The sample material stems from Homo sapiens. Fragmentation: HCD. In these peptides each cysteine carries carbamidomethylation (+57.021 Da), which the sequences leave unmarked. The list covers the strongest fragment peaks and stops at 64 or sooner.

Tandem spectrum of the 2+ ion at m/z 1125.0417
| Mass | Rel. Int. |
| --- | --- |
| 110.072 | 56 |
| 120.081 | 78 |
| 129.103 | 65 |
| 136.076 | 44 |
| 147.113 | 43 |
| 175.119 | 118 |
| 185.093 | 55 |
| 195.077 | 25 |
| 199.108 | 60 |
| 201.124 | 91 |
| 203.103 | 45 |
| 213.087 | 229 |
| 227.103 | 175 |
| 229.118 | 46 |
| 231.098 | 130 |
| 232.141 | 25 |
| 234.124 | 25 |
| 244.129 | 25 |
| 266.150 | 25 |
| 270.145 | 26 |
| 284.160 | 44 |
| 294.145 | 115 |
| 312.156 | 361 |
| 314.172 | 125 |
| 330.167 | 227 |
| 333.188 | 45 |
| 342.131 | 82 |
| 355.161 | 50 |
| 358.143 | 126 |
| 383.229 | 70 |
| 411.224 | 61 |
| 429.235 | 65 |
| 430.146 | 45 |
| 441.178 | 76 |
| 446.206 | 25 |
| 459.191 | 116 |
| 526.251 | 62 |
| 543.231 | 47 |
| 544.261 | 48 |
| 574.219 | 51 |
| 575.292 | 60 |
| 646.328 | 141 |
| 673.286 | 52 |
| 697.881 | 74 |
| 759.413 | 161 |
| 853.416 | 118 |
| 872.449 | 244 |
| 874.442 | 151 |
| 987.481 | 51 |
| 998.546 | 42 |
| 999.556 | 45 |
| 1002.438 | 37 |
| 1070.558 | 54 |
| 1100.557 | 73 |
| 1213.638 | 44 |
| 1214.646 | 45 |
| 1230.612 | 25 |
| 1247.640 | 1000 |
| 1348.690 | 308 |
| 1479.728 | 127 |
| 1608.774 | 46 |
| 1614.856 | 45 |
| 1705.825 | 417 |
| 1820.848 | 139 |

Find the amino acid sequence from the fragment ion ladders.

Neutral precursor mass: 2248.069 Da, from m/z 1125.0417 at charge 2+.

y series, read from the C-terminus, starting from water plus a proton (19.018):
y1 175.119: +156.101 = R
y2 232.141: +57.022 = G
y3 333.188: +101.047 = T
y5 575.292: +242.104 = possibly N + Q
y6 646.328: +71.036 = A
y7 759.413: +113.085 = L/I
y8 874.442: +115.029 = D
y? 1247.640: +373.198 = a gap of unknown composition
y? 1348.690: +101.050 = T
y? 1479.728: +131.038 = M
y? 1608.774: +129.046 = E
y? 1705.825: +97.051 = P
y? 1820.848: +115.023 = D
Step from the final y ion to the whole peptide (MH+): 428.23 = a gap of unknown composition

b series, reading in from the N-terminus, initial value a proton (1.007):
b2 231.098: +230.091 = possibly E + T, or M + V
b3 330.167: +99.069 = V
b4 429.235: +99.068 = V
b5 544.261: +115.026 = D
b? 1002.438: +458.177 = a gap of unknown composition

Sequence with mass gaps: [230.091 Da]VVDPEMT[373.198 Da]DLA[242.104 Da]TGR. L = Leu or Ile.

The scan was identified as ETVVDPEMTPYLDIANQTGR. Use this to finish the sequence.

- ET: calculated 230.090, observed 230.091
- PYL: calculated 373.200, observed 373.198
- NQ: calculated 242.102, observed 242.104
Its calculated mass is 2248.068 Da, and the precursor gives 2248.069.

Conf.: confident
Peak labels: imm(Y) (136.08), y1 (175.12), internal TP (199.11), internal TV (201.12), a2 (203.10), b2-18 (213.09), internal PE (227.10), internal LD (229.12), b2 (231.10), y2 (232.14), b3-18 (312.16), internal VVD (314.17), b3 (330.17), y3 (333.19), internal DPE (342.13), internal PEM (358.14), b4-18 (411.22), b4 (429.24), internal PEMT (459.19), b5-18 (526.25), b5 (544.26), y5 (575.29), y6 (646.33), y7 (759.41), y15^2+ (853.42), y8 (874.44), b9 (1002.44), y11-17 (1230.61), y11 (1247.64), y12 (1348.69), y13 (1479.73), y14 (1608.77), y15 (1705.83), y16 (1820.85)